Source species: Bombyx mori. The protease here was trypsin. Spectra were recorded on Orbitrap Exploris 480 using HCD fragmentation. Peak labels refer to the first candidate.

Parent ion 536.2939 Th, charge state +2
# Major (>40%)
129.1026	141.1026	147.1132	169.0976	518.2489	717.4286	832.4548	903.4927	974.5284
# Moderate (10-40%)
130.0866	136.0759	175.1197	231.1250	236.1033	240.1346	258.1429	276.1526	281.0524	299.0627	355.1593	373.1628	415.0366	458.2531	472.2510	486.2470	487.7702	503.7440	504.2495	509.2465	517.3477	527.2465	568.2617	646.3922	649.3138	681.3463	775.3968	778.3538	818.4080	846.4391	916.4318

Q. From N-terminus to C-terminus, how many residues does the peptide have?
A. 10 residues long.

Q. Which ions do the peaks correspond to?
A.
903.4927 y(8)+
169.0976 b(2)+
974.5284 y(9)+
141.1026 a(2)+
129.1026 y(1)-H2O+
147.1132 y(1)+
717.4286 y(6)+
832.4548 y(7)+
130.0866 y(1)-NH3+
240.1346 b(3)+
355.1593 b(4)+
646.3922 y(5)+
517.3477 y(4)+
487.7702 y(9)++

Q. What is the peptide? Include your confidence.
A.
1. PAADAETLRK	confident

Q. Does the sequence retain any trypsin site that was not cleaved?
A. Missed after R9; count 1.